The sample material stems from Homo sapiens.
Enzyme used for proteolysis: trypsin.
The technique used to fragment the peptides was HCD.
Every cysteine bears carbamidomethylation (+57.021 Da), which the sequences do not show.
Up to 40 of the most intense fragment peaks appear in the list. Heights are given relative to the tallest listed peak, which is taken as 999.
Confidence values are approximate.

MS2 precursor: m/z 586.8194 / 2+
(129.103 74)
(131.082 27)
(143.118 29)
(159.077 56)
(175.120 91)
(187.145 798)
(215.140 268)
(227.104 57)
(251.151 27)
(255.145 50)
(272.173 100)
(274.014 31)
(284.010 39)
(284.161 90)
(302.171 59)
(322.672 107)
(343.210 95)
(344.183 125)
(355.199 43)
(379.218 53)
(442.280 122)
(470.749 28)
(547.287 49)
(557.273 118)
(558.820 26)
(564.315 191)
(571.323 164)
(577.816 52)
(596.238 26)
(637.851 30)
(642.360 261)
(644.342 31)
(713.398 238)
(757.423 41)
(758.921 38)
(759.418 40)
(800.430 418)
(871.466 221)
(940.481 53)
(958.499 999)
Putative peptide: TLSASAAEVAPR - 99%
Modifications: none; Monoisotopic mass: 1171.6197 Da; Error: +3.9 ppm; Bond coverage: 10 of 11; Order not fixed by the main ion series: T1-L2
Assigned peaks:
(129.103 74) none
(131.082 27) int SA-CO
(143.118 29) none
(159.077 56) int SA
(175.120 91) y1
(187.145 798) a2
(215.140 268) b2
(227.104 57) none
(251.151 27) none
(255.145 50) y2-NH3
(272.173 100) y2
(274.014 31) none
(284.010 39) none
(284.161 90) b3-H2O
(302.171 59) b3
(322.672 107) none
(343.210 95) y3
(344.183 125) none
(355.199 43) b4-H2O
(379.218 53) none
(442.280 122) y4
(470.749 28) y10-H2O 2+
(547.287 49) none
(557.273 118) none
(558.820 26) none
(564.315 191) none
(571.323 164) y5
(577.816 52) precursor-H2O 2+
(596.238 26) none
(637.851 30) none
(642.360 261) y6
(644.342 31) none
(713.398 238) y7
(757.423 41) none
(758.921 38) none
(759.418 40) none
(800.430 418) y8
(871.466 221) y9
(940.481 53) y10-H2O
(958.499 999) y10